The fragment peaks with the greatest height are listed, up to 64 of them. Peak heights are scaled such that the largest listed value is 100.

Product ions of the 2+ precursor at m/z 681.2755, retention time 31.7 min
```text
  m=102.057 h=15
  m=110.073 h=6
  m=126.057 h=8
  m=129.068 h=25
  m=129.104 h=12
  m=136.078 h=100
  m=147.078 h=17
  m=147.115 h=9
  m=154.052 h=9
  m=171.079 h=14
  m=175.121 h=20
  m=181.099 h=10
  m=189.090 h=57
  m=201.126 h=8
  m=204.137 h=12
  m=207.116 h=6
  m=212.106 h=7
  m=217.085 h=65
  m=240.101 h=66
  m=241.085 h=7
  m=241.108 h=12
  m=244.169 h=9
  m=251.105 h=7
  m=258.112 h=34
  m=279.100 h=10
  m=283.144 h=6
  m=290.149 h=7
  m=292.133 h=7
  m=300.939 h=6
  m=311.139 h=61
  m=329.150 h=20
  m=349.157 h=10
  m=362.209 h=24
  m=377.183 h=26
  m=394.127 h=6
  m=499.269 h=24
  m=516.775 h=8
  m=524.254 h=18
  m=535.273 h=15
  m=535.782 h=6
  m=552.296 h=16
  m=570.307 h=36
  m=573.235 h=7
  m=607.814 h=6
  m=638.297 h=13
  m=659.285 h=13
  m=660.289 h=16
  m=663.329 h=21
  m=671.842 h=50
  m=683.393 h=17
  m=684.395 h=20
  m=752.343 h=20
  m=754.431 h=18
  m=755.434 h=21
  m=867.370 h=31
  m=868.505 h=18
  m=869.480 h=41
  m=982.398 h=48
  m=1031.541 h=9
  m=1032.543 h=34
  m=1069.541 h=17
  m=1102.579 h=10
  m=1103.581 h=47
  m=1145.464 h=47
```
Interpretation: SEYDDNNFSDR
Probability correct: 0.99
Elemental formula: C55H76N16O25; Calculated mass: 1360.5168 Da; Explained intensity: 40%; Cleavages seen: 9 of 10; Species: Carnobacterium divergens; Precursor neutral mass: 1360.536 Da; Stretches of unproven order: S1-E2
Fragment matches: Imm-E = 102.057, Imm-Y = 136.078, y1 = 175.121, a2 = 189.090, b2 = 217.085, y2 = 290.149, y5-NH3++ = 311.139, internal NFS = 349.157, y3 = 377.183, internal YDD = 394.127, y4 = 524.254, y9++ = 573.235, y5 = 638.297, y6 = 752.343, y7 = 867.370, y8 = 982.398, y9 = 1145.464

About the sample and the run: Sample details: material: bacterial cells; medium: meat simulation medium; time: exponential growth phase. The enzyme used for digestion was trypsin. These are HCD spectra acquired on Q Exactive HF-X.